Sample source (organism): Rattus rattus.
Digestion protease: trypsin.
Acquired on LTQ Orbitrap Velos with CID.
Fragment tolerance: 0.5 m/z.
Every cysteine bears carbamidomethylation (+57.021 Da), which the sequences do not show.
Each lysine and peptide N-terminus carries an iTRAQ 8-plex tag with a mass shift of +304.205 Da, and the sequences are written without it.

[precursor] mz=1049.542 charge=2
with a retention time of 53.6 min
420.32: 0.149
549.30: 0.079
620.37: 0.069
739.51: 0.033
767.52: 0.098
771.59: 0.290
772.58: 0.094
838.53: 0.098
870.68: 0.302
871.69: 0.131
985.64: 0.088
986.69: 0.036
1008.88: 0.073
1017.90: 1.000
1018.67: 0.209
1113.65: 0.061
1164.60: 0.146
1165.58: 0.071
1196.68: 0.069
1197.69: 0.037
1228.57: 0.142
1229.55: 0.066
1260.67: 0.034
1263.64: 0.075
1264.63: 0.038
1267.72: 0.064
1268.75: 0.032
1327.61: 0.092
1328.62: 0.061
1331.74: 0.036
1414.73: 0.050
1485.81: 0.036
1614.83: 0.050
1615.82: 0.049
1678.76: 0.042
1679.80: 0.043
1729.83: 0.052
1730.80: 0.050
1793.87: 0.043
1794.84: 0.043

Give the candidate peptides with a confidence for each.
DEAFAM[Oxidation]QDVPLSSIVR
Confidence: 0.99
Runners-up: none

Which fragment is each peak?
771.59 y7 | 870.68 y8 +V | 1260.67 y11 +M[Oxidation]QD | 1331.74 y12 +A | 1678.76 y15 +EAF | 420.32 b1 +D | 549.30 b2 +E | 620.37 b3 +A | 767.52 b4 +F | 838.53 b5 +A | 1228.57 b8 +M[Oxidation]QD | 1327.61 b9 +V | 739.51 a4 | 985.64 y9 or b6 | 772.58 y7 isotope | 871.69 y8 isotope | 1229.55 b8 isotope | 1328.62 b9 isotope | 1679.80 y15 isotope